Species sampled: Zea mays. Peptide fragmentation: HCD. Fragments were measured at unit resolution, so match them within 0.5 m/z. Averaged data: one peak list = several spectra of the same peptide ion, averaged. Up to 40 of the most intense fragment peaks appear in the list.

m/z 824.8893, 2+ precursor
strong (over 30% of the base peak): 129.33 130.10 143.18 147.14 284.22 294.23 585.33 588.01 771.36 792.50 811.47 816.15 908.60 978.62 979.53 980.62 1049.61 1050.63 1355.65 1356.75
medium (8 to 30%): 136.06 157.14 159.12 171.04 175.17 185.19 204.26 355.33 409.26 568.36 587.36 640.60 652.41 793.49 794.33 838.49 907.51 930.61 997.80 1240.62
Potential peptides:
- RSNLNPEWNEDFK	confident, 99%
Modified residues: none; Formula: C72H105N21O24; Explained intensity: 46%
Peaks accounted for:
y1: 147.14
y2: 294.23
y3: 409.26
y5: 652.41
y6: 838.49
b5: 585.33
b7: 811.47
b10: 1240.62
b11: 1355.65
b5-NH3: 568.36
b8-H2O: 979.53
precursor-H2O^2+: 816.15
imm(W): 159.12
b8-H2O isotope: 980.62
b11 isotope: 1356.75